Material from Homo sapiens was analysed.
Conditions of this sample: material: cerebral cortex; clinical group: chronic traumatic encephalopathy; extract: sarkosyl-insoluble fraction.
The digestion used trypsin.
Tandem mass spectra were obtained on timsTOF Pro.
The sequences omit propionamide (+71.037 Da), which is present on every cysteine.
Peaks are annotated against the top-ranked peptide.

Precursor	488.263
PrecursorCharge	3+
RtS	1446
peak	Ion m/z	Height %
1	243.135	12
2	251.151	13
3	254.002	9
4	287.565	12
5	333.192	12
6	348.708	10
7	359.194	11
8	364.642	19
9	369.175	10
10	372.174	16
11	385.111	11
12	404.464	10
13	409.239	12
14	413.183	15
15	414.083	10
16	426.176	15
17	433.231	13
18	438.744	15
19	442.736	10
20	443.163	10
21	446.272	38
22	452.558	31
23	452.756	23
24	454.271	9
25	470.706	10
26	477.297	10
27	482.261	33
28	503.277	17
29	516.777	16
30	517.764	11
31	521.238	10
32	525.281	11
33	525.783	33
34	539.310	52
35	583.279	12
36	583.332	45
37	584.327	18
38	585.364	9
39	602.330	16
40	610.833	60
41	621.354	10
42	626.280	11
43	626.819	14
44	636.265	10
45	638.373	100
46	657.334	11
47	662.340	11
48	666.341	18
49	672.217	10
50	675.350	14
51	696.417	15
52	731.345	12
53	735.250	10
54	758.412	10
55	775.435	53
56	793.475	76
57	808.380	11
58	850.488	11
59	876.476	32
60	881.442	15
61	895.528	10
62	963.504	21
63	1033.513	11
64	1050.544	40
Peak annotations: 243.135 = b2+, 251.151 = internal HL, 438.744 = y7++, 482.261 = y8++, 516.777 = y9-H2O++, 525.783 = y9++, 539.310 = y4+, 610.833 = y11++, 621.354 = y5-NH3+, 638.373 = y5+, 666.341 = y12-H2O++, 675.350 = y12++, 758.412 = y6-NH3+, 775.435 = y6+, 876.476 = y7+, 963.504 = y8+, 1033.513 = y9-NH3+, 1050.544 = y9+
Proposed sequence: LEGISSTHVNHLR
Conf.: 0.99
Next best: none found
Molecular formula: C62H103N21O20; Calculated monoisotopic mass: 1461.7688 Da; Share of listed intensity explained: 44%; From protein: Endophilin-B2 (SH3GLB2, Q9NR46); Position in protein: 239-251; Precursor neutral mass: 1461.767 Da; Residues the ladder does not order: G3-I4, N10-R13